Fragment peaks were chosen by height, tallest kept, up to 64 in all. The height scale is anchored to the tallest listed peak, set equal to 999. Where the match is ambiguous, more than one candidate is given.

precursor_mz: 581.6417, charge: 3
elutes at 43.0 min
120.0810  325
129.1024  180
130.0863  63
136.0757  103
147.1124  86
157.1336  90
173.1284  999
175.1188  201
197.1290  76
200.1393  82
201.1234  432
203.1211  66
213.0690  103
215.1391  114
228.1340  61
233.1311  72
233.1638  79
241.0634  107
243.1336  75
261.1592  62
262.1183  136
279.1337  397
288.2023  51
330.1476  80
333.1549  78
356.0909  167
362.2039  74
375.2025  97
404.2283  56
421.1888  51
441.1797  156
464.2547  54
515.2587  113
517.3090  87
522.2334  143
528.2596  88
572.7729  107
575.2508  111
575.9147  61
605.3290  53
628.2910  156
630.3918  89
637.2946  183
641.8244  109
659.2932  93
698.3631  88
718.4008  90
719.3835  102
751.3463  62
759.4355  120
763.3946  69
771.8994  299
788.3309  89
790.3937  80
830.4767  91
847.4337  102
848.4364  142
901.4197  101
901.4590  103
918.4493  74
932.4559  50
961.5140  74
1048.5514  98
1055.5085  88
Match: TVFLNLHQALEDNTK [high]
Calculated mass: 1741.8999 Da | Precursor mass error: +1.9 ppm | Explained intensity: 41% | Cleavages seen: 8 of 14 | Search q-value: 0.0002 | From protein: Uncharacterized protein (PSYICH_LOCUS2424, A0A9P0CIP7) | Location: 208-222 | Organism: Psylliodes chrysocephalus | Precursor neutral mass: 1741.903 Da
Peaks accounted for: 120.0810 (immonium F), 129.1024 (y1-H2O), 130.0863 (y1-NH3), 147.1124 (y1), 173.1284 (a2), 201.1234 (b2), 362.2039 (y3), 375.2025 (FLN internal), 404.2283 (b7-H2O++), 528.2596 (y9++), 641.8244 (y11++), 698.3631 (y12++), 763.3946 (y13-NH3++), 771.8994 (y13++), 790.3937 (y7), 901.4197 (y8-NH3), 918.4493 (y8), 1055.5085 (y9)

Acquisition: The sample originates from Psylliodes chrysocephalus. The sample: material: whole body, adult females (pool of 4). Protease used: trypsin. For these measurements the instrument was Q Exactive and fragmentation was done by HCD.